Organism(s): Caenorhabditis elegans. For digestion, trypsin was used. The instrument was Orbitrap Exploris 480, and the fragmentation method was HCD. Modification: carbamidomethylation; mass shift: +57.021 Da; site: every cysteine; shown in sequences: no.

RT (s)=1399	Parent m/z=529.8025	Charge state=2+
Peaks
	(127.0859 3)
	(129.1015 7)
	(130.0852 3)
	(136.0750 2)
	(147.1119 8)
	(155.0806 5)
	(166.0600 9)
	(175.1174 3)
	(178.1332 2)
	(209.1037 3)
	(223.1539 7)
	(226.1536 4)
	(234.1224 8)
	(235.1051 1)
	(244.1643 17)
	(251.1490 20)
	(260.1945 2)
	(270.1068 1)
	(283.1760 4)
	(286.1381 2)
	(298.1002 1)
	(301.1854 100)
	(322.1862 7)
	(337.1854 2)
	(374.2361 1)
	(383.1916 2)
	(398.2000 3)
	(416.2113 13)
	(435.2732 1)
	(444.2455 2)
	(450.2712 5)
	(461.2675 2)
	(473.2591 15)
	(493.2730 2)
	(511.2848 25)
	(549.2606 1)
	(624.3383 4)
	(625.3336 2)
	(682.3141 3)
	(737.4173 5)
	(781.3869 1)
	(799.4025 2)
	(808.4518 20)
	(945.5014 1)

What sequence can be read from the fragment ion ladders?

The precursor ion (m/z 529.8025, charge 2+) has a neutral mass of 1057.590 Da.

y series | from C-terminus | start H2O + H+ (19.018):
y1 147.1119: +128.0941 = K
y2 260.1945: +113.0826 = L/I
y3 374.2361: +114.0416 = N
y4 461.2675: +87.0314 = S
y5 624.3383: +163.0708 = Y
y6 737.4173: +113.0790 = L/I
y7 808.4518: +71.0345 = A
y8 945.5014: +137.0496 = H
MH+ minus the last y ion: 113.10 = L/I

With a proton (1.007) as the starting point, the b ladder from the N-terminus reads:
b2 251.1490: +250.1417 = a gap consistent with H + L/I
b3 322.1862: +71.0372 = A
b4 435.2732: +113.0870 = L/I
b 799.4025: +364.1293 = a stretch that the mass alone does not identify
Subtract the last b ion from the whole peptide (MH+, less water): 241.18 = a gap consistent with K + L/I

Answer: the peptide is LHAIYSNLK, with calculated mass 1057.592 Da. The masses do not tell L from I, so that choice is not read from the ladders.

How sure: confident, 99%
Annotation: 129.1015: y1-H2O, 130.0852: y1-NH3, 136.0750: imm(Y), 147.1119: y1, 223.1539: a2, 251.1490: b2, 260.1945: y2, 322.1862: b3, 374.2361: y3, 435.2732: b4, 444.2455: y4-NH3, 461.2675: y4, 473.2591: y8++, 624.3383: y5, 737.4173: y6, 781.3869: b7-H2O, 799.4025: b7, 808.4518: y7, 945.5014: y8